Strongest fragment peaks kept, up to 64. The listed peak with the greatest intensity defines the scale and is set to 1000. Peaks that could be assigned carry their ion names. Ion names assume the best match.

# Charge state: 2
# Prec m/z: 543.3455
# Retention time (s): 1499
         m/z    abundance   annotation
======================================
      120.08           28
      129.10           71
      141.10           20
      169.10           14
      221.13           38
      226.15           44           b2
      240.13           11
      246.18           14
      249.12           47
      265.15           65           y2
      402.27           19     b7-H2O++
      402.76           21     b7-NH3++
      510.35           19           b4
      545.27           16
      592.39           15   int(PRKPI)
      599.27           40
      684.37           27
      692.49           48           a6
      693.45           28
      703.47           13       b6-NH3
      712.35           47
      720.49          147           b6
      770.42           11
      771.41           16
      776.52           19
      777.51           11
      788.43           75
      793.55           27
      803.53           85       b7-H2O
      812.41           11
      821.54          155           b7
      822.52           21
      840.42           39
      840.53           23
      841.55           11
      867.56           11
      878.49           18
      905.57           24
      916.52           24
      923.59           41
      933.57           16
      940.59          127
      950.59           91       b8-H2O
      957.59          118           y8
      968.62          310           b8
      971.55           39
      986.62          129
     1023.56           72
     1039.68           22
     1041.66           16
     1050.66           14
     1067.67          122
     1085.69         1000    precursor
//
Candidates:
  KPRKPITFV 0.99
Modifications: none
Calculated monoisotopic mass: 1084.6757 Da
Precursor mass error: +0.7 ppm
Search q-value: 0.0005
Protein match: RNA N(6)-adenosine-methyltransferase METTL16 (METTL16, Q86W50)
Location: 307-315
Taxon: Homo sapiens
Order not fixed by the main ion series: R3-K4, P5-I6

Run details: The sample was sourced from Homo sapiens. Cryomilled cell lysis, HLA-I immunoaffinity purification with W6/32, acid elution, RP-HPLC fractionation pooled into 9 pools, iRT peptides spiked; DDA LC-MS/MS on Q Exactive Plus. Recorded for this sample: strain: C1R.B*07:02; material: B-lymphoblastoid cells; genotype: transfected with HLA-B*07:02; treatment: uninfected; extract: HLA class I peptides immunopurified with W6/32 antibody; fraction: pool 7. Note that the peptides were measured with no protease digestion.